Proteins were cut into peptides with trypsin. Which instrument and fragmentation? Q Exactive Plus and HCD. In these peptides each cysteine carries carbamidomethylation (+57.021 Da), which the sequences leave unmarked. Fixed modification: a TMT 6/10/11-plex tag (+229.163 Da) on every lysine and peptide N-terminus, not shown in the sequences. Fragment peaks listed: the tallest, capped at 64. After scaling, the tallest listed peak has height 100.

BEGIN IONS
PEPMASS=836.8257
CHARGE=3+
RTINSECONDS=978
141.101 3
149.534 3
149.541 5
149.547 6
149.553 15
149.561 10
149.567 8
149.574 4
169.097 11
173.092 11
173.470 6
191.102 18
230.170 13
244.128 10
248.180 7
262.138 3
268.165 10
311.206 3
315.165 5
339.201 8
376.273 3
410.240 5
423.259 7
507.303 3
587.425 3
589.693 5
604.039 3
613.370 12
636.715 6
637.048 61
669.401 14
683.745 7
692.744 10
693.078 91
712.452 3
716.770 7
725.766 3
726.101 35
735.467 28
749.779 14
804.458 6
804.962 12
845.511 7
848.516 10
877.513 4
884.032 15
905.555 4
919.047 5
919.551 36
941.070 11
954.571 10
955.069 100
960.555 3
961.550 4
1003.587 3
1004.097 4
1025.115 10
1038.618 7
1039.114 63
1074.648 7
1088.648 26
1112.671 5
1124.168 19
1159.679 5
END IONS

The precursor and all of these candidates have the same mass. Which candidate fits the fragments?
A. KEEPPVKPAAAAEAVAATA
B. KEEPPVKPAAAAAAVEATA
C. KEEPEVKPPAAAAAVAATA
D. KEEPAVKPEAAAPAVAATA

D: KEEPAVKPEAAAPAVAATA.

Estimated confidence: 99%
Labelled peaks: 141.10 [internal PA-CO], 169.10 [internal PA], 173.09 [y2-H2O], 191.10 [y2], 230.17 [cleaved tag], 244.13 [y3-H2O], 262.14 [y3], 268.17 [internal PAV], 315.17 [y4-H2O], 339.20 [internal APAV], 410.24 [internal PAVAA], 423.26 [b3++], 507.30 [b5++], 587.43 [b1], 735.47 [b7++], 845.51 [b3], 848.52 [b9++], 884.03 [b10++], 919.55 [b11++], 955.07 [b12++], 1003.59 [b13++], 1004.10 [b13++ iso1], 1039.11 [b14++], 1088.65 [b15++], 1112.67 [b6], 1124.17 [b16++], 1159.68 [b17++]